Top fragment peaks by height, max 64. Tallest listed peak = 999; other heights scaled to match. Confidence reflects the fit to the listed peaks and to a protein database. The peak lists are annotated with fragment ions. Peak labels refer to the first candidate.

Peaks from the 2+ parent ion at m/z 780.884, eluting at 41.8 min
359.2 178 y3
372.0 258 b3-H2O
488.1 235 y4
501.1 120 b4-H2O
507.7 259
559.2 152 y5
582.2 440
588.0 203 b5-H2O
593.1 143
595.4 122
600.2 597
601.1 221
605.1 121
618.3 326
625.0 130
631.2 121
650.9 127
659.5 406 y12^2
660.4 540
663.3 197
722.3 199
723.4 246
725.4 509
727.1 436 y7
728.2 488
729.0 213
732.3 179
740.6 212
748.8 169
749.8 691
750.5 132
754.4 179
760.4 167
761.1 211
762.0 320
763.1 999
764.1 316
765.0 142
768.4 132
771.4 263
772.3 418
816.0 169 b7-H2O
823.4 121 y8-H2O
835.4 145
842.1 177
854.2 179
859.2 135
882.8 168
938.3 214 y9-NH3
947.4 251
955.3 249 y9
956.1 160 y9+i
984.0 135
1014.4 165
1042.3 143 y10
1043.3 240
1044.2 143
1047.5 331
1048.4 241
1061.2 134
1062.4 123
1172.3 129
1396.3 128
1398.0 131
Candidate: EIM(+15.99)ESNNPAAELVK, probability 99%
Mods: oxidation on M3
Molecular formula: C65H109N17O25S
Precursor neutral mass: 1559.753 Da
Stretches of unproven order: E1-I2, M3-E4, P8-A9, L12-K14

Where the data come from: Digest: trypsin. MS/MS fragmentation: CID. Fragment m/z values are accurate only to about 0.5.